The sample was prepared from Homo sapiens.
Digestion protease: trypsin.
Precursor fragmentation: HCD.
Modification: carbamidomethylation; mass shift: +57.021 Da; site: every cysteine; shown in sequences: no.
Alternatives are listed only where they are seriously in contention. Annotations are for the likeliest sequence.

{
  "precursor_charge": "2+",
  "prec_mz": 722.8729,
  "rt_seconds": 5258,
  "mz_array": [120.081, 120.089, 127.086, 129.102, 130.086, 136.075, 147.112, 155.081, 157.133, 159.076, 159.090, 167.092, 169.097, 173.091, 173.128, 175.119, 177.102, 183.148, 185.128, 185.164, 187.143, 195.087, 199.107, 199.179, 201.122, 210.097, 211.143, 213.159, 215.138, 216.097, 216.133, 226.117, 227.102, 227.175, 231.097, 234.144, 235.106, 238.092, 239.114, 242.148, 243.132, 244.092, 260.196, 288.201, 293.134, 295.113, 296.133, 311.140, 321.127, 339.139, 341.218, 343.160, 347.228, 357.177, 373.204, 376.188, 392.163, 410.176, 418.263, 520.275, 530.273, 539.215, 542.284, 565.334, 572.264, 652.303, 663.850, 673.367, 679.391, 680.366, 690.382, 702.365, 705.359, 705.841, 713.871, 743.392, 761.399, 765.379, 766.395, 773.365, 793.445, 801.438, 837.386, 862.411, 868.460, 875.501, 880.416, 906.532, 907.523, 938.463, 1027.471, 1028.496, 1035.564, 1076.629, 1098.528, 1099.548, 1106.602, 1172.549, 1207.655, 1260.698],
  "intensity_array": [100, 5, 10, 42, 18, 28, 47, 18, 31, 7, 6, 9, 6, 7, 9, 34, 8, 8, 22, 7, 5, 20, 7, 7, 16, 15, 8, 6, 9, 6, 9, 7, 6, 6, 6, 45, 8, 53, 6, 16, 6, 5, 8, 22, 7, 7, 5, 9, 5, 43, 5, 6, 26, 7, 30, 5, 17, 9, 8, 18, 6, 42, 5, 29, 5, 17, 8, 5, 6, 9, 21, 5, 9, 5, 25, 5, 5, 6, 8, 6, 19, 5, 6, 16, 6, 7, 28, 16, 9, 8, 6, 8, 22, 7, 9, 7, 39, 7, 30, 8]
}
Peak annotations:
imm F: 120.08
y1-H2O+: 129.10
y1-NH3+: 130.09
y1+: 147.11
internal TA-H2O: 155.08
internal AL-CO: 157.13
internal TA: 173.09
internal LS-CO: 173.13
internal AL: 185.13
internal IL-CO: 199.18
internal LS: 201.12
a2+: 210.10
internal EI-CO: 215.14
y2-H2O+: 216.13
internal IL: 227.18
y2+: 234.14
b2+: 238.09
internal HT: 239.11
internal EI: 243.13
a3+: 311.14
b3-H2O+: 321.13
b3+: 339.14
y3+: 347.23
internal LDF: 376.19
b4-H2O+: 392.16
b4+: 410.18
y4+: 418.26
b5+: 539.22
y5+: 565.33
b6+: 652.30
y12-H2O++: 663.85
y6+: 680.37
precursor-H2O++: 713.87
b7+: 765.38
y7+: 793.45
b8-H2O+: 862.41
b8+: 880.42
y8+: 906.53
b9+: 1027.47
y9+: 1035.56
b10+: 1098.53
y10+: 1106.60
y11+: 1207.66
Peptide: (carb)-GHTAEILDFALSK
Est. probability: 99%
Other candidates: n/a
Calculated mass: 1443.7358 Da | Mass error: -3.1 ppm | Matched intensity: 64% | Taxon: Homo sapiens | Residues whose order the peaks leave open: G1-H2